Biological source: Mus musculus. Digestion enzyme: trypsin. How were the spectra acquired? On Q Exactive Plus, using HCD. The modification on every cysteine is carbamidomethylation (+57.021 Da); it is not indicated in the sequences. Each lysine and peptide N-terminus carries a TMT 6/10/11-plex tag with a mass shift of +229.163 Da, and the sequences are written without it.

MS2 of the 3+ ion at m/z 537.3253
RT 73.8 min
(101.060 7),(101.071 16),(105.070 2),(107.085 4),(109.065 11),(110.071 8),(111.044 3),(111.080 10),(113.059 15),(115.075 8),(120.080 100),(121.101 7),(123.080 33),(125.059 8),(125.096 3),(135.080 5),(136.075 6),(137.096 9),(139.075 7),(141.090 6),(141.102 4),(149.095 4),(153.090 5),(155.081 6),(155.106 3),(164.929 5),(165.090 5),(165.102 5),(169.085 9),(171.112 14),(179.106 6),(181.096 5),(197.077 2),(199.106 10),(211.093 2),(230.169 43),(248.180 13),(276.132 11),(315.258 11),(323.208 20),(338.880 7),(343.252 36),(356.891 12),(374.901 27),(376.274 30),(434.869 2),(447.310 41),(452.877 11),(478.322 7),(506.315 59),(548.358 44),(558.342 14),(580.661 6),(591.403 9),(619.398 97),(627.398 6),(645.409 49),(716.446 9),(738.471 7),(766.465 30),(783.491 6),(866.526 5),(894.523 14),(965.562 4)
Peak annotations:
376.274 y1
447.310 y2
548.358 y3
645.409 y4
323.208 y4^2
716.446 y5
343.252 b1
506.315 b2
619.398 b3
766.465 b4
894.523 b5
965.562 b6
627.398 y4-H2O
315.258 a1
478.322 a2
591.403 a3
738.471 a4
866.526 a5
171.112 internal PT-CO
181.096 internal PT-H2O
199.106 internal PT
276.132 internal FQ
101.071 Imm-Q
120.080 Imm-F
136.075 Imm-Y
230.169 tag ion
ID: LYLFQAPTAK
Estimated probability: 0.99
Other candidates: none found
Modified residues: only the fixed ones
Chemical formula: C72[13C]8H126N14[15N]2O18
Theoretical neutral mass: 1608.9645 Da
Error: -6.5 ppm
Cleavages seen: 9 of 9
Protein match: PH and SEC7 domain-containing protein 4 (Psd4, Q8BLR5)
Location: 818-827
Precursor neutral mass: 1608.954 Da
Stretches of unproven order: none